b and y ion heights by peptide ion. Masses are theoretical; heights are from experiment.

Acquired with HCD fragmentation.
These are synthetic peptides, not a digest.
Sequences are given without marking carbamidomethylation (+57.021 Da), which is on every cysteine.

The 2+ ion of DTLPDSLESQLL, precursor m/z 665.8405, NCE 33
(132.102, 89) [y1] (217.082, 58) [b2] (245.186, 100) [y2] (542.246, 65) [b5]
(629.278, 23) [b6] (742.362, 21) [b7] (871.404, 18) [b8] (958.436, 7) [b9]
(1001.515, 18) [y9] (1086.495, 6) [b10]

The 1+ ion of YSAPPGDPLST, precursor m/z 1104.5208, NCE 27
(207.098, 1) [y2] (320.182, 1) [y3] (322.140, 1) [b3] (417.234, 9) [y4]
(419.193, 2) [b4] (516.245, 1) [b5] (532.261, 1) [y5] (573.267, 1) [b6]
(686.336, 8) [y7] (688.294, 12) [b7] (783.388, 100) [y8] (785.346, 1) [b8]
(854.425, 11) [y9] (898.430, 6) [b9] (941.457, 1) [y10] (985.463, 4) [b10]

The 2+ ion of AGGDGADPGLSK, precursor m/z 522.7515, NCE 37
(129.066, 24) [b2] (147.113, 9) [y1] (186.087, 13) [b3] (234.145, 17) [y2]
(301.114, 8) [b4] (347.229, 3) [y3] (358.136, 5) [b5] (429.173, 7) [b6]
(501.303, 100) [y5] (616.330, 14) [y6] (687.367, 5) [y7] (744.389, 15) [y8]
(859.416, 4) [y9] (916.437, 4) [y10] (973.458, 4) [y11]

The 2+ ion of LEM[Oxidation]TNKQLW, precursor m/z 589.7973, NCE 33
(205.097, 100) [y1] (243.134, 44) [b2] (318.181, 29) [y2] (367.181, 4) [b6 2+]
(390.169, 16) [b3] (431.210, 8) [b7 2+] (446.240, 3) [y3] (574.335, 9) [y4]
(605.260, 9) [b5] (688.378, 10) [y5] (733.355, 23) [b6] (789.425, 14) [y6]
(861.413, 55) [b7] (936.461, 24) [y7] (974.498, 22) [b8] (1065.503, 5) [y8]

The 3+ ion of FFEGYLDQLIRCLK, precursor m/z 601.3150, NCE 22
(147.113, 1) [y1] (295.144, 17) [b2] (420.228, 1) [y3] (424.187, 4) [b3]
(465.781, 2) [y7 2+] (481.208, 1) [b4] (523.295, 1) [y8 2+] (576.329, 1) [y4]
(579.837, 4) [y9 2+] (644.271, 1) [b5] (661.368, 4) [y10 2+] (689.879, 32) [y11 2+]
(754.401, 100) [y12 2+] (757.356, 1) [b6] (827.935, 19) [y13 2+] (930.555, 1) [y7]

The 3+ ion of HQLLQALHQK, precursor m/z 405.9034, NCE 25
(147.113, 6) [y1] (190.108, 1) [b3 2+] (206.619, 9) [y3 2+] (246.650, 12) [b4 2+]
(263.161, 12) [y4 2+] (266.125, 45) [b2] (275.171, 15) [y2] (298.679, 10) [y5 2+]
(310.679, 20) [b5 2+] (346.198, 7) [b6 2+] (362.709, 7) [y6 2+] (379.209, 100) [b3]
(412.230, 47) [y3] (419.251, 3) [y7 2+] (471.269, 9) [b8 2+] (475.793, 8) [y8 2+]
(492.293, 76) [b4] (525.314, 38) [y4] (535.299, 6) [b9 2+] (539.822, 5) [y9 2+]
(596.352, 78) [y5] (620.352, 28) [b5] (691.389, 25) [b6] (724.410, 23) [y6]
(804.473, 11) [b7] (837.494, 3) [y7]

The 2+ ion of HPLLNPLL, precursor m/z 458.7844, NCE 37
(132.102, 16) [y1] (231.147, 1) [b4 2+] (235.119, 24) [b2] (245.186, 3) [y2]
(288.169, 2) [b5 2+] (348.203, 12) [b3] (461.287, 16) [b4] (575.330, 100) [b5]
(672.383, 2) [b6]

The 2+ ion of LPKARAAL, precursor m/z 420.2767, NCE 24
(132.102, 1) [y1] (203.139, 1) [y2] (211.144, 5) [b2] (283.692, 1) [b5 2+]
(315.208, 16) [y6 2+] (319.211, 1) [b6 2+] (339.239, 1) [b3] (354.729, 6) [b7 2+]
(363.735, 100) [y7 2+] (410.276, 1) [b4] (430.277, 1) [y4] (501.314, 9) [y5]
(566.377, 1) [b5] (629.409, 19) [y6] (708.452, 1) [b7] (726.462, 12) [y7]

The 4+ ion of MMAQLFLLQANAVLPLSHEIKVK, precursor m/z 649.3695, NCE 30
(147.113, 16) [y1] (246.181, 10) [y2] (263.088, 21) [b2] (334.125, 8) [b3]
(462.184, 21) [b4] (525.819, 86) [y9 2+] (549.658, 6) [y15 3+] (575.268, 25) [b5]
(582.361, 57) [y10 2+] (631.895, 30) [y11 2+] (722.336, 48) [b6] (724.435, 58) [y13 2+]
(759.954, 75) [y14 2+] (823.983, 41) [y15 2+] (835.420, 57) [b7] (840.494, 9) [y7]
(880.525, 33) [y16 2+] (937.067, 8) [y17 2+] (948.505, 11) [b8] (1050.631, 100) [y9]
(1067.143, 8) [y19 2+] (1163.715, 27) [y10] (1262.783, 9) [y11]